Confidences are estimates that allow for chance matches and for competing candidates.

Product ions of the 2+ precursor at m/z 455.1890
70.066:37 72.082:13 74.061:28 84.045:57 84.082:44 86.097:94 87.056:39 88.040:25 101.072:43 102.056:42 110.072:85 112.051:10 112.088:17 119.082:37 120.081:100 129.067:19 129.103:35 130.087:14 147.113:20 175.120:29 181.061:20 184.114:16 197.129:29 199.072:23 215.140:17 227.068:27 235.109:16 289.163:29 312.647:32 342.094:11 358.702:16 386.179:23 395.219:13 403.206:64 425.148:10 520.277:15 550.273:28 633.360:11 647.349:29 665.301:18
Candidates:
- EDDFNNR - high
Mods: none | Precursor error: +1.1 ppm | Matched intensity: 41% | Bonds covered: 5 of 6 | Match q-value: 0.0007 | Protein: Mitochondrial disaggregase (CLPB, Q9H078) | Residues: 251-257 | Neutral mass: 908.363 Da | Stretches of unproven order: E1-D2
Matched peaks: 175.120 is y1, 289.163 is y2, 403.206 is y3, 550.273 is y4, 665.301 is y5, 386.179 is y3-NH3, 227.068 is b2-H2O, 342.094 is b3-H2O, 102.056 is a1, 84.045 is E-H2O immonium, 87.056 is N immonium, 88.040 is D immonium, 112.088 is R-NH3 immonium, 120.081 is F immonium

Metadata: The analysed material came from Homo sapiens. The sample: time: 7 h; method: label-free. The digesting enzyme was trypsin. For these spectra the fragmentation method was HCD.